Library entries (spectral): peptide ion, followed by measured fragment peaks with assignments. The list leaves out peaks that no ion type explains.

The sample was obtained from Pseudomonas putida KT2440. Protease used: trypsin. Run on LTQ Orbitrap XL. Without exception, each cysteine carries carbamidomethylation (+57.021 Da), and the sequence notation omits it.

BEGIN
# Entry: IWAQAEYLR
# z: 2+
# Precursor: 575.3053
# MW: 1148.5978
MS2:
86.097	87 (imm(L/I))
159.091	18 (imm(W))
175.118	18 (y1)
272.175	32 (a2)
300.170	29 (b2)
580.306	2 (y4)
651.341	19 (y5)
779.404	30 (y6)
850.439	100 (y7)
1036.520	13 (y8)
END
Certainty: firm

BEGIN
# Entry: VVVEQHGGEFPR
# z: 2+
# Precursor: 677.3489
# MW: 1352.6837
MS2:
110.071	6 (imm(H))
171.148	51 (a2)
175.118	19 (y1)
199.144	100 (b2)
229.119	12 (int(VE))
298.212	6 (b3)
400.197	13 (y7 2+)
419.241	6 (y3)
519.736	13 (y9-H2O 2+)
578.280	97 (y10 2+)
627.815	11 (y11 2+)
662.324	70 (y6)
799.383	70 (y7)
927.432	24 (y8)
1056.471	36 (y9)
1155.549	30 (y10)
END
Certainty: firm

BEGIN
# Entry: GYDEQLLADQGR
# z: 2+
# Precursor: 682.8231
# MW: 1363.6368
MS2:
136.075	29 (imm(Y))
193.096	55 (a2)
245.076	19 (int(DE))
336.119	17 (b3)
360.196	49 (y3)
475.224	30 (y4)
546.262	85 (y5)
659.345	100 (y6)
772.429	70 (y7)
900.488	26 (y8)
END
Certainty: firm